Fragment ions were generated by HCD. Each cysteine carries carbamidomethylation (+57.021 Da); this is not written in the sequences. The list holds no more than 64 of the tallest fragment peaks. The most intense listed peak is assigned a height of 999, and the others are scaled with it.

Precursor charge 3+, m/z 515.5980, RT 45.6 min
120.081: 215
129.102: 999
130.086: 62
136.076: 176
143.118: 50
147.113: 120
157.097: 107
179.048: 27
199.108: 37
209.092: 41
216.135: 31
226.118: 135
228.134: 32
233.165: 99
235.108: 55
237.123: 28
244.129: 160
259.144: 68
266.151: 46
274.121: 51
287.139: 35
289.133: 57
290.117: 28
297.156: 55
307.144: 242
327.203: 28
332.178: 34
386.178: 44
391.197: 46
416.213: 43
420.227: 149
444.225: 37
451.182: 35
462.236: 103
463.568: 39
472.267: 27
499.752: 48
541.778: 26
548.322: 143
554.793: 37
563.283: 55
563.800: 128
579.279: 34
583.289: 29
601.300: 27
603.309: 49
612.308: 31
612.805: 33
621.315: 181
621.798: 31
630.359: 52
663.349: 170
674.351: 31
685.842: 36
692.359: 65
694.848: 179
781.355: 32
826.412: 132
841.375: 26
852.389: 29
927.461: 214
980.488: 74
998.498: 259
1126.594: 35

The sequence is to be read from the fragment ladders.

Precursor at m/z 515.5980 and 3+, hence neutral mass 1543.772 Da.

The y series is read from the C-terminus and starts from water plus a proton (19.018):
y1 147.113: +128.095 = K
y2 307.144: +160.031 = C(+57.02)
y3 420.227: +113.083 = L/I
y4 548.322: +128.095 = K
y5 663.349: +115.027 = D
y6 826.412: +163.063 = Y
y7 927.461: +101.049 = T
y8 998.498: +71.037 = A
y9 1126.594: +128.096 = K
Last y ion to whole peptide (MH+): 418.19 = an unresolved gap

These steps get as far as <gap 418.19>KATYDKLCK, leaving the gaps open. Leu and Ile weigh the same, so both are written L.

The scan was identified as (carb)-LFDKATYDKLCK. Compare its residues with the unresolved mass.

418.19 Da is (carb)-LFD, whose residues add up to 418.185.
Its calculated mass is 1543.770 Da, and the precursor gives 1543.772.

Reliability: high
Peak assignments: 147.113 -> y1; 307.144 -> y2; 420.227 -> y3; 548.322 -> y4; 663.349 -> y5; 332.178 -> y5++; 826.412 -> y6; 927.461 -> y7; 998.498 -> y8; 499.752 -> y8++; 1126.594 -> y9; 563.800 -> y9++; 621.315 -> y10++; 694.848 -> y11++; 463.568 -> y11+++; 157.097 -> b1; 563.283 -> b9++; 130.086 -> y1-NH3; 289.133 -> y2-H2O; 290.117 -> y2-NH3; 266.151 -> y4-NH3++; 980.488 -> y8-H2O; 554.793 -> y9-H2O++; 612.308 -> y10-H2O++; 612.805 -> y10-NH3++; 685.842 -> y11-H2O++; 601.300 -> b5-NH3; 129.102 -> a1; 391.197 -> a3; 216.135 -> DK-CO internal; 244.129 -> DK internal; 274.121 -> LC internal; 416.213 -> DKAT internal; 451.182 -> ATYD internal; 462.236 -> FDKA internal; 120.081 -> immonium F; 136.076 -> immonium Y